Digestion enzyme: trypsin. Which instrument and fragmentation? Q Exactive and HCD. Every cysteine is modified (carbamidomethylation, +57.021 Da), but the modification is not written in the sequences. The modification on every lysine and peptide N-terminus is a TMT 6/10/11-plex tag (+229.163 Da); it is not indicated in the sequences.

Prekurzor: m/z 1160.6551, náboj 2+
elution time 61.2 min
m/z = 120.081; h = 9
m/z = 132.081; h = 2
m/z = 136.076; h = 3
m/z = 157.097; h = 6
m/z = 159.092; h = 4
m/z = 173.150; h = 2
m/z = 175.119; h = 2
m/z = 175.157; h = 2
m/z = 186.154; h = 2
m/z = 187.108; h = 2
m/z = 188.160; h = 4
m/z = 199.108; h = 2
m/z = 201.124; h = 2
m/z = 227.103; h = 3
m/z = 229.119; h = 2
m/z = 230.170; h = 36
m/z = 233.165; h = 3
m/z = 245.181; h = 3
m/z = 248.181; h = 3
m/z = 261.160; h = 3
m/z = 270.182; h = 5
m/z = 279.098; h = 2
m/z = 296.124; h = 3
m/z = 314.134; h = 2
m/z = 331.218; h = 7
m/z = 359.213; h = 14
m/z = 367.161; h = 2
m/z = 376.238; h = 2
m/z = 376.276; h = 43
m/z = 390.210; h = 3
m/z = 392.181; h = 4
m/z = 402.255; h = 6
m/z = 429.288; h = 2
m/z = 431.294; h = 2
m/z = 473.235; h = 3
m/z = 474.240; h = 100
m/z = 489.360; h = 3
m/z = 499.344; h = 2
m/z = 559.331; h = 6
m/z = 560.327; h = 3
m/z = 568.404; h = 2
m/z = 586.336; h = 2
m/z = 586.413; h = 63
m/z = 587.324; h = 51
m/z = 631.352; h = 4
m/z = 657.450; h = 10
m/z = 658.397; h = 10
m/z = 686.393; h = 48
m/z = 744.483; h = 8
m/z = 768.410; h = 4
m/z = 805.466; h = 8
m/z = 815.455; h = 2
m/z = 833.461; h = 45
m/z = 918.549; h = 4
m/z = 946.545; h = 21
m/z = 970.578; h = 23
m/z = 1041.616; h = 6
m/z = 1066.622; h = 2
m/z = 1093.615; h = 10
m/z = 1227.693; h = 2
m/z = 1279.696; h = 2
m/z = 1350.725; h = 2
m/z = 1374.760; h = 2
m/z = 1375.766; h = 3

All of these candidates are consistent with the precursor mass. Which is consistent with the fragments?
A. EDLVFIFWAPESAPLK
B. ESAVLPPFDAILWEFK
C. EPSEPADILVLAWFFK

A; EDLVFIFWAPESAPLK.

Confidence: 99%
What each peak is: [(120.081, "immonium F"), (159.092, "immonium W"), (199.108, "int(PE-CO)"), (201.124, "int(DL-CO)"), (227.103, "int(PE)"), (229.119, "int(DL)"), (230.170, "tag ion"), (233.165, "int(FI-CO)"), (261.160, "int(FI)"), (296.124, "int(PES-H2O)"), (314.134, "int(PES)"), (331.218, "a1"), (359.213, "b1"), (376.276, "y1"), (474.240, "b2"), (489.360, "y2"), (559.331, "a3"), (568.404, "y3-H2O"), (586.413, "y3"), (587.324, "b3"), (657.450, "y4"), (658.397, "a4"), (686.393, "b4"), (744.483, "y5"), (805.466, "a5"), (815.455, "b5-H2O"), (833.461, "b5"), (918.549, "a6"), (946.545, "b6"), (970.578, "y7"), (1041.616, "y8"), (1093.615, "b7"), (1227.693, "y9"), (1279.696, "b8"), (1350.725, "b9"), (1374.760, "y10")]